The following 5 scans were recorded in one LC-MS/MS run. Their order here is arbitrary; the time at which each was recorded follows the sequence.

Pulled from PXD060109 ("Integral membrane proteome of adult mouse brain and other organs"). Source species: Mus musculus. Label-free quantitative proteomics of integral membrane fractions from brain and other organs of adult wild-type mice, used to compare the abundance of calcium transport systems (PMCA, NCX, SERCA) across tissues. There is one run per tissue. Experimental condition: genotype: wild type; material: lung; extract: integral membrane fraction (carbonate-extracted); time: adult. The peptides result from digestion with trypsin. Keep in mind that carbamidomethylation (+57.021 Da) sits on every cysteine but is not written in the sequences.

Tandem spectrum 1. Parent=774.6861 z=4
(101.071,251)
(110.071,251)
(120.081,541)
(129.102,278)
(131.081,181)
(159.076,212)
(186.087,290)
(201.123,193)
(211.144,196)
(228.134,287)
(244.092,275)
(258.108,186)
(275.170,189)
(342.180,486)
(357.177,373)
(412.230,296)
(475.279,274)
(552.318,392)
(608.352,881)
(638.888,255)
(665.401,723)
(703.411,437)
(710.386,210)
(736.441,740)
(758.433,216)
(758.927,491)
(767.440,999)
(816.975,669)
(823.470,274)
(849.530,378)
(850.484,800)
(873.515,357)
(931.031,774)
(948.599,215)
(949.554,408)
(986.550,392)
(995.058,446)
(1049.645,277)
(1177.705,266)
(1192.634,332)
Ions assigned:
ion	m/z
y2+ +QK	275.170
y3+ +H	412.230
y5+ +PV	608.352
y6+ +K	736.441
y7+ +L	849.530
y8+ +V	948.599
y9+ +T	1049.645
y10+ +Q	1177.705
y11++ +V	638.888
y12++ +E	703.411
y13++ +Q	767.440
y14++ +V	816.975
y15++ +L	873.515
y16++ +D	931.031
y17++ +Q	995.058
b2+ +AS	159.076
b7+	710.386
b8+ +I	823.470
y1-H2O+	129.102
y13-NH3++	758.927
y17-NH3++	986.550
a2+	131.081
a3+	228.134
AN internal	186.087
TV internal	201.123
PL internal	211.144
QD internal	244.092
QE internal	258.108
PPF internal	342.180
QDL internal	357.177
PPFPL internal	552.318
PPFPLI internal	665.401
Imm-Q	101.071
Imm-H	110.071
Imm-F	120.081
Candidate: ASPPFPLIANVQDLVQEVQTVLKPVHQK
Certainty: almost certain
Eluted at 146.7 min

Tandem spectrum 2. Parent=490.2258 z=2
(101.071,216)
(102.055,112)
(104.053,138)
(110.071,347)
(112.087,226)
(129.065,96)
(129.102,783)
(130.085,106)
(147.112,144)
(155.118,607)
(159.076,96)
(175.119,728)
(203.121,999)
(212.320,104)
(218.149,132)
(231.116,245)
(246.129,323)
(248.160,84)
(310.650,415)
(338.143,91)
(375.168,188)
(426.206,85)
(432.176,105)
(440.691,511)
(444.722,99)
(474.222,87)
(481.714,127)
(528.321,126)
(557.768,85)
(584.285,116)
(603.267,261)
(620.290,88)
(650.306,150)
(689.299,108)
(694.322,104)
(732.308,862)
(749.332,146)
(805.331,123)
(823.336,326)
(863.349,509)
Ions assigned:
ion	m/z
y1+ +R	175.119
y4+ +ECR	620.290
y4++	310.650
y5+ +E	749.332
y5++	375.168
y6++ +M	440.691
b2+ +VM	231.116
b6+	805.331
y3-NH3+	474.222
y4-NH3+	603.267
y5-NH3+	732.308
y6-NH3+	863.349
y6-NH3++	432.176
a2+	203.121
prec-NH3++	481.714
Imm-E	102.055
Imm-M	104.053
Imm-R-NH3	112.087
Candidate: VMEECRR
Certainty: highly likely
Eluted at 17.7 min

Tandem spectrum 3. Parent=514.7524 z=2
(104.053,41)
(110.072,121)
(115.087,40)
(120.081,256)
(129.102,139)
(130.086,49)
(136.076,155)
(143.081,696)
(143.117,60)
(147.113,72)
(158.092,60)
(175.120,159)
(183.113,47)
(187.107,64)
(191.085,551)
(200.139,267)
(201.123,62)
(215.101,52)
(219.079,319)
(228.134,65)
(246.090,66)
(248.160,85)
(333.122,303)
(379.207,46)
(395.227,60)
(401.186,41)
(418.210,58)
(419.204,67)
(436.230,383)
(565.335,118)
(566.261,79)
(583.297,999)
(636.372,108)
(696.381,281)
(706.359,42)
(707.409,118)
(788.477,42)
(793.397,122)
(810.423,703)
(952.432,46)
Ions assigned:
ion	m/z
y1+ +R	175.120
y3+ +GF	379.207
y4+ +G	436.230
y5+ +F	583.297
y6+ +I	696.381
y7+ +N	810.423
b2+ +SM	219.079
b3+ +N	333.122
y1-NH3+	158.092
y4-NH3+	419.204
y7-NH3+	793.397
a2+	191.085
NI-CO internal	200.139
NI internal	228.134
MN internal	246.090
Imm-M	104.053
Imm-F	120.081
Candidate: SMNIFGGFR
Certainty: almost certain
Further peaks fit a co-eluting peptide: ANNTTYGLAAGLFTK, charge 3, m/z 514.60; its peaks: y1+ 147.113, y2+ 248.160, y3+ 395.227, y5+ 565.335, y6+ 636.372, y7+ 707.409
Eluted at 107.3 min

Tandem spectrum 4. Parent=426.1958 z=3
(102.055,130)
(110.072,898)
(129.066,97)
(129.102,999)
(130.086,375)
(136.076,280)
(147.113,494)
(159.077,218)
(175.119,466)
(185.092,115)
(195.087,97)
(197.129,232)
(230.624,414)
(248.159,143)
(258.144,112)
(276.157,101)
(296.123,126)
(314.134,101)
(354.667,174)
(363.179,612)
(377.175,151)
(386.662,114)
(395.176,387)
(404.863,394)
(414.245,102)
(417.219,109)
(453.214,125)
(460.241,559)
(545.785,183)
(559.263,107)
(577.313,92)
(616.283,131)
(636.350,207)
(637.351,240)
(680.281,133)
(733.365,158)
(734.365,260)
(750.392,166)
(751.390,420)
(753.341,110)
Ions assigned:
ion	m/z
y1+ +K	147.113
y2+ +E	276.157
y4+ +PS	460.241
y4++	230.624
y8++	453.214
b6+	680.281
y1-H2O+	129.102
y1-NH3+	130.086
y2-H2O+	258.144
b5-CH4SO+	559.263
b6-CH4SO+	616.283
b7-CH4SO+	753.341
a2+	197.129
prec-CH4SO+++	404.863
PSE-H2O internal	296.123
PSE internal	314.134
Imm-E	102.055
Imm-H	110.072
Candidate: (pyro)-QLM(ox)HNGHPSEK
Certainty: almost certain
Eluted at 22.8 min

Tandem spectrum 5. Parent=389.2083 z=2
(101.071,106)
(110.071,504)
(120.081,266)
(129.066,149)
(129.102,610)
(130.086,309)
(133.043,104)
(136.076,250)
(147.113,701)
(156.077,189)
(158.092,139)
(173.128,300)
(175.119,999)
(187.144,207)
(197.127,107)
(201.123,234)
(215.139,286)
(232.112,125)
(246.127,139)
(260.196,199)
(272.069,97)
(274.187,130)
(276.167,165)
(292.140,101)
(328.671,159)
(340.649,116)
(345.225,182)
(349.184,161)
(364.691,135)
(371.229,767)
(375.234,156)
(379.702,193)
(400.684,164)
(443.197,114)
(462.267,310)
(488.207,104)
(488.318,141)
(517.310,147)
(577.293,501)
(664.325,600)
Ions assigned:
ion	m/z
y1+ +R	175.119
y3+ +SS	349.184
y4+ +L	462.267
y5+ +D	577.293
y6+ +S	664.325
b2+ +LS	201.123
y1-NH3+	158.092
a2+	173.128
Candidate: LSDLSSR
Certainty: almost certain
Eluted at 30.4 min